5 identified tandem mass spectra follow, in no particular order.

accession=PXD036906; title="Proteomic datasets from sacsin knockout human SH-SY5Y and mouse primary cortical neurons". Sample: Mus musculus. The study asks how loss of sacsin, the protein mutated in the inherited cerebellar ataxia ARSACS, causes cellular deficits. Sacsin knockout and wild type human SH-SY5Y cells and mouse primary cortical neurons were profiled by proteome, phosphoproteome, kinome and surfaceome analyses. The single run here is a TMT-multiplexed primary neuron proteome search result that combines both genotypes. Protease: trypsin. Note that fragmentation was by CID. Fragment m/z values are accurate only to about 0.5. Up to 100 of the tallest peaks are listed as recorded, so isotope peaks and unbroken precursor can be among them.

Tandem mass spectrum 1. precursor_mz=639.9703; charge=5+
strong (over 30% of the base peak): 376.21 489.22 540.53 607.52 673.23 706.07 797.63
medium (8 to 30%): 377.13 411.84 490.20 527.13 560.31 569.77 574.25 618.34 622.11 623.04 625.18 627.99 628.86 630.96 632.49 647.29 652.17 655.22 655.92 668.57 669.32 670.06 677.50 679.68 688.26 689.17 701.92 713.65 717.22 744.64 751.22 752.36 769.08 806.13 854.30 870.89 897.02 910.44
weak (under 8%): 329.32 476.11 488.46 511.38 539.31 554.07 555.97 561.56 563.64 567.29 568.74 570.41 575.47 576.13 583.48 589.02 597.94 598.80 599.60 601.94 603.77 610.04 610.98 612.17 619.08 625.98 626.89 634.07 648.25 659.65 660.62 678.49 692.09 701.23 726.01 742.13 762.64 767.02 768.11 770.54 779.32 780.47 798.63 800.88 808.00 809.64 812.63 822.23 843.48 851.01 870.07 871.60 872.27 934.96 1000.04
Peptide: [TMT6plex]-VPILVAQEGDSLQQLNDSSVIISALK[TMT6plex] (near certain)
Precursor mass error: -0.5 ppm
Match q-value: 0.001
Explained peaks: 376.21 y1, 377.13 y1 M+1, 489.22 y2, 490.20 y2 M+1, 539.31 b3, 560.31 y3, 647.29 y4, 648.25 y4 M+1, 688.26 y11²⁺, 854.30 b14²⁺

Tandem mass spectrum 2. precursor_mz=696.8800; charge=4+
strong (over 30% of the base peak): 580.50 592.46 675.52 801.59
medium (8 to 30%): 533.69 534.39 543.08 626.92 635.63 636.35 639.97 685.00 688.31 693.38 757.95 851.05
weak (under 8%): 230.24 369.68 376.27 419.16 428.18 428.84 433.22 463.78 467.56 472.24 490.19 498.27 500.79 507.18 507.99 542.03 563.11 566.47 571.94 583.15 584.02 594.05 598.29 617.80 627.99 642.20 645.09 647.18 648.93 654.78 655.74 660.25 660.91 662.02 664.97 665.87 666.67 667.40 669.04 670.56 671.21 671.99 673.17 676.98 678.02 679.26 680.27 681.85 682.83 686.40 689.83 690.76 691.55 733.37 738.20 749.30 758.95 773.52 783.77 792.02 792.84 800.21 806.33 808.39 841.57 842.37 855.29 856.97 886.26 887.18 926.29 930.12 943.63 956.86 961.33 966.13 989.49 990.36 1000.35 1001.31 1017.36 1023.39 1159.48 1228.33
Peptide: [TMT6plex]-SPALASVASAVSEPEPQC[Carbamidomethyl]ELRK[TMT6plex] (near certain)
Precursor mass error: +0.6 ppm
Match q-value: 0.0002
Explained peaks: 376.27 y1, 543.08 b10²⁺, 580.50 y7²⁺ or b4-H2O, 592.46 b11²⁺, 626.92 b12-H2O²⁺, 636.35 b12²⁺, 645.09 y8²⁺, 693.38 y9²⁺, 757.95 y10²⁺, 801.59 y11²⁺, 851.05 y12²⁺, 930.12 y14²⁺

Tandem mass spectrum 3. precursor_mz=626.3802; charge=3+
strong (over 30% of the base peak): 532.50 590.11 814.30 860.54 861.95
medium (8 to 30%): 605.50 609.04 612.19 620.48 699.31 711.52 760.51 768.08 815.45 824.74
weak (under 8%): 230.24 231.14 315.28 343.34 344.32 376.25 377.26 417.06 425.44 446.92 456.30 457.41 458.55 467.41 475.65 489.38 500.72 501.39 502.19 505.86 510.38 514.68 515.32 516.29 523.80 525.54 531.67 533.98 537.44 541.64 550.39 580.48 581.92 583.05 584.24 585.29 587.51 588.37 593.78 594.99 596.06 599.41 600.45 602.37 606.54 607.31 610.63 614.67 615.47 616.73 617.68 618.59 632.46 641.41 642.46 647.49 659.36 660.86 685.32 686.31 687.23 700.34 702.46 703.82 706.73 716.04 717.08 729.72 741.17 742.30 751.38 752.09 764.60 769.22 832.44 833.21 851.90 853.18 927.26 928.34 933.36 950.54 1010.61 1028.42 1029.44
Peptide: [TMT6plex]-LLQDDITFGLRK[TMT6plex] (near certain)
Precursor mass error: -0.0 ppm
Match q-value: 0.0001
Explained peaks: 315.28 a1, 343.34 b1, 376.25 y1, 377.26 y1 M+1, 456.30 b2, 457.41 b2 M+1, 532.50 y2 or y7²⁺, 584.24 b3, 588.37 b8²⁺, 590.11 y8²⁺, 620.48 parent-H2O³⁺, 647.49 y9²⁺, 699.31 b4, 700.34 b4 M+1, 702.46 y4, 711.52 y10²⁺, 751.38 b11²⁺, 768.08 y11²⁺, 814.30 b5, 815.45 b5 M+1

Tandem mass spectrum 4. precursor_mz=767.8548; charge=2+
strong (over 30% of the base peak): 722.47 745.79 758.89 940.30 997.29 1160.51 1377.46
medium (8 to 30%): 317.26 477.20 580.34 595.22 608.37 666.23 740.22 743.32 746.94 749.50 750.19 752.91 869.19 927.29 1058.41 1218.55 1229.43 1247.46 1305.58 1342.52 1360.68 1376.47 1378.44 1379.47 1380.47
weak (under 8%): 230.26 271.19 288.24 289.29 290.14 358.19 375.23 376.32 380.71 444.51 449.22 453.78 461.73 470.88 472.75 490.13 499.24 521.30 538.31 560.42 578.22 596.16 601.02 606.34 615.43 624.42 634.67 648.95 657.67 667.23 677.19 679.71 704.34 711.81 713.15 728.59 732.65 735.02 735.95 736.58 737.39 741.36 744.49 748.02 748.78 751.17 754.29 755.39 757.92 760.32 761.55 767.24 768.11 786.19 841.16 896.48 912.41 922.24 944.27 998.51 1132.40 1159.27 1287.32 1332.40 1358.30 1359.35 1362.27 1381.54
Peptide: [TMT6plex]-SC[Carbamidomethyl]MC[Carbamidomethyl]TAGYSLR (near certain)
Precursor mass error: +0.6 ppm
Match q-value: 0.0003
Explained peaks: 271.19 y2-NH3, 288.24 y2, 317.26 b1, 358.19 y3-NH3, 375.23 y3, 449.22 a2, 477.20 b2, 538.31 y4, 578.22 y5-NH3, 580.34 a3, 595.22 y5, 596.16 y5 M+1, 608.37 b3, 666.23 y6, 667.23 y6 M+1, 740.22 a4, 750.19 b4-H2O, 751.17 b4-H2O M+1, 758.89 parent-H2O²⁺, 869.19 b5, 922.24 b6-H2O, 927.29 y8, 940.30 b6, 997.29 b7, 1058.41 y9, 1132.40 a8, 1160.51 b8, 1218.55 y10, 1229.43 b9-H2O, 1247.46 b9, 1342.52 b10-H2O, 1360.68 b10

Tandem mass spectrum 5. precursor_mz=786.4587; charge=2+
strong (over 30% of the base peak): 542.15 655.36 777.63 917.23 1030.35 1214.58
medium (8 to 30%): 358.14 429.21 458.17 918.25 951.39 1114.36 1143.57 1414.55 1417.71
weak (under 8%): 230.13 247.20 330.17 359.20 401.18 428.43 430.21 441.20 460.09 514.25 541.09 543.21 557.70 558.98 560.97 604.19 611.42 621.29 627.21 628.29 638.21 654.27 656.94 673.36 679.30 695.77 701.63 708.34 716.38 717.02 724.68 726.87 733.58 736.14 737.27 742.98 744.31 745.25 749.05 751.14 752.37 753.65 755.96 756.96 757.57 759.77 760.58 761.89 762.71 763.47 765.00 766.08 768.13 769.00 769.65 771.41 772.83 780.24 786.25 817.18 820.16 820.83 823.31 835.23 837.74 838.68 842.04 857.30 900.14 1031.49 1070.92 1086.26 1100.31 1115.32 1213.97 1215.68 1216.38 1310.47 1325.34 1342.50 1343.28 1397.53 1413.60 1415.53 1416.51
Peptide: [TMT6plex]-QALLPAQYPVSR (near certain)
Precursor mass error: -0.4 ppm
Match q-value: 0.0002
Explained peaks: 330.17 a1, 358.14 b1, 359.20 b1 M+1, 401.18 a2, 429.21 b2, 430.21 b2 M+1, 441.20 y4-NH3, 458.17 y4, 514.25 a3, 542.15 b3, 543.21 b3 M+1, 604.19 y5-NH3, 621.29 y5, 655.36 b4, 752.37 b5, 777.63 parent-H2O²⁺, 823.31 b6, 917.23 y8, 918.25 y8 M+1, 951.39 b7, 1030.35 y9, 1031.49 y9 M+1, 1114.36 b8, 1115.32 b8 M+1, 1143.57 y10, 1214.58 y11, 1215.68 y11 M+1